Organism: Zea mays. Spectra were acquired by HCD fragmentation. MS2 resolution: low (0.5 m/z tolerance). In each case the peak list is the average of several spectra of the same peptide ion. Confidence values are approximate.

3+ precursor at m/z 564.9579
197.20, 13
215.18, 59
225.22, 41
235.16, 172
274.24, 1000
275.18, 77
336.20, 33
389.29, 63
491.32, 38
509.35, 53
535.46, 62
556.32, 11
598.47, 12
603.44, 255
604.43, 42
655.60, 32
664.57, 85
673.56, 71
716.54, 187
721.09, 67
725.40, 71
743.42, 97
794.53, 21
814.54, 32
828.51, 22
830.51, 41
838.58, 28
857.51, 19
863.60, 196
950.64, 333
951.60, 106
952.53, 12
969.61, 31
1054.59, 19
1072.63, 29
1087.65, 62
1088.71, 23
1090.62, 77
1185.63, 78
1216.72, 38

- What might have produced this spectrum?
  * SFLEEHSFLITDVR [99%]

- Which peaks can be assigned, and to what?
  * 274.24 = y2
* 389.29 = y3
* 603.44 = y5
* 716.54 = y6
* 863.60 = y7
* 950.64 = y8
* 1087.65 = y9
* 1216.72 = y10
* 673.56 = y11²⁺
* 235.16 = b2
* 743.42 = b6
* 830.51 = b7
* 1090.62 = b9
* 535.46 = y9-H2O²⁺
* 664.57 = y11-H2O²⁺
* 721.09 = y12-H2O²⁺
* 794.53 = y13-H2O²⁺
* 725.40 = b6-H2O
* 1072.63 = b9-H2O
* 1185.63 = b10-H2O
* 604.43 = y5 iso1
* 951.60 = y8 iso1
* 1088.71 = y9 iso1

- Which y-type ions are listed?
  y2, y3, y5, y6, y7, y8, y9, y10 and y11.

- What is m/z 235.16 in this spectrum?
  m/z 235.16 = b2; the first 2 residues (SF), charge 1+.